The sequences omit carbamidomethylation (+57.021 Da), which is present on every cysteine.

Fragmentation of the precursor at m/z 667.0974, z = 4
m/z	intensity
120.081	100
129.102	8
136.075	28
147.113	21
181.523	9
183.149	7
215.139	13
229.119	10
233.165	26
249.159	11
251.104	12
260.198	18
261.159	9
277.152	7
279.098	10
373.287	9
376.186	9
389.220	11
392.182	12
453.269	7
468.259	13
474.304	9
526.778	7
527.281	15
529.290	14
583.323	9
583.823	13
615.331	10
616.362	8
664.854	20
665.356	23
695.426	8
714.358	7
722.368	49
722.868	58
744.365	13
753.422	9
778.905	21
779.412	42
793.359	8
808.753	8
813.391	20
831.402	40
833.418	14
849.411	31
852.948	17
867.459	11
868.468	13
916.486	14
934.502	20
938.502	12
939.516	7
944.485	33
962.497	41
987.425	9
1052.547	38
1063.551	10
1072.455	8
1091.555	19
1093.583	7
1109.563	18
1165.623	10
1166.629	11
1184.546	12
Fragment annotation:
147.113: y1+ +K
260.198: y2+ +L
373.287: y3+ +I
616.362: y5+ +QD
753.422: y6+ +H
867.459: y7+ +N
938.502: y8+ +A
1052.547: y9+ +N
526.778: y9++
1165.623: y10+ +I
583.323: y10++
389.220: y10+++
664.854: y11++ +Y
722.368: y12++ +D
778.905: y13++ +I
779.412: y19+++
849.411: b7+
962.497: b8+ +L
1109.563: b9+ +F
129.102: y1-H2O+
468.259: b4-H2O+
615.331: b5-H2O+
744.365: b6-H2O+
831.402: b7-H2O+
944.485: b8-H2O+
1091.555: b9-H2O+
215.139: a2+
934.502: a8+
229.119: int. ID
233.165: int. LF-CO
249.159: int. YI-CO
251.104: int. DY-CO
261.159: int. LF
277.152: int. YI
279.098: int. DY
376.186: int. FID
392.182: int. IDY
120.081: F immonium
136.075: Y immonium
583.823: y10++ iso1
665.356: y11++ iso1
722.868: y12++ iso1
1166.629: y10+ iso1
Match: EISRFESLFIDYINANHQDILK (confident)
Calculated mass: 2664.3548 Da
Precursor error: +2.1 ppm
Protein: ATP synthase subunit alpha (TGME49_204400, S8F8X7)
Neutral mass: 2664.360 Da

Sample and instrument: The analysed material came from Toxoplasma gondii ME49. Experimental condition: strain: ME49; extract: in-gel tryptic digest. Digest: trypsin. Instrument for these spectra: Orbitrap Eclipse.